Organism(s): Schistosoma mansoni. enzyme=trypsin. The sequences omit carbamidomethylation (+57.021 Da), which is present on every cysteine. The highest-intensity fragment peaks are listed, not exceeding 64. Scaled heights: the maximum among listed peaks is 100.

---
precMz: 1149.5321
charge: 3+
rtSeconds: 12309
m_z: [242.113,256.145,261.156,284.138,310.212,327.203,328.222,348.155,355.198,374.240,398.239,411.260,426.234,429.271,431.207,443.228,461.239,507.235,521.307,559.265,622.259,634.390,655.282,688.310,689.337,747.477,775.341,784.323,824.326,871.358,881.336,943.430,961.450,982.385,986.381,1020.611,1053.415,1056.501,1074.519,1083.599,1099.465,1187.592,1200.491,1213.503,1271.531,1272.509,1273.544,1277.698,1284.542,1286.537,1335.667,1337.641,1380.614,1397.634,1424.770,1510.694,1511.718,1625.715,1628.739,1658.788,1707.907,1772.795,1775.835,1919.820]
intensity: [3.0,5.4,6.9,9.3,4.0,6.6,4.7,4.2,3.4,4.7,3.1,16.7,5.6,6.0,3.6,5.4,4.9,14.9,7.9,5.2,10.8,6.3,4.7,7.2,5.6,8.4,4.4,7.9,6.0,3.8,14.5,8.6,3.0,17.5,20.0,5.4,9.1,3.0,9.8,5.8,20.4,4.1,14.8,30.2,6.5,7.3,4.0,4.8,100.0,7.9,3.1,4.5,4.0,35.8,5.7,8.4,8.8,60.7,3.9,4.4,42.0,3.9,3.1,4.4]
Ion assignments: 242.113 int PSG, 355.198 int PSGL, 426.234 int PSGLA, 507.235 y4, 622.259 y5, 655.282 b6-NH3, 784.323 b7-NH3, 824.326 y7, 871.358 b8-NH3, 881.336 y8, 982.385 y9, 986.381 b9-NH3, 1053.415 y10, 1099.465 b10-NH3, 1200.491 y11, 1213.503 b11-NH3, 1271.531 y12, 1284.542 b12-NH3, 1397.634 b13-NH3, 1510.694 b14-NH3, 1625.715 y16, 1772.795 y17
Leading candidate: QTFTGHESDINAIIFFPSGLAFATGSDDATCR, probability 0.90
Modifications: only the fixed ones | Formula: C151H224N40O51S | Theoretical neutral mass: 3445.5885 Da | Mass error: -4.1 ppm | Intensity explained: 59% | Neutral mass: 3445.574 Da | Order not shown by the fragments: Q1-F15, P17-L20, S26-D27, A29-R32
Apparently also in the isolation window: TIITYPWFQESSVILFLNK, 2+, precursor 1150.13. Ions: 261.156 y2, 328.222 b3, 374.240 y3, 429.271 b4, 521.307 y4, 634.390 y5, 747.477 y6, 1020.611 y9, 1277.698 y11, 1424.770 y12, 1707.907 y14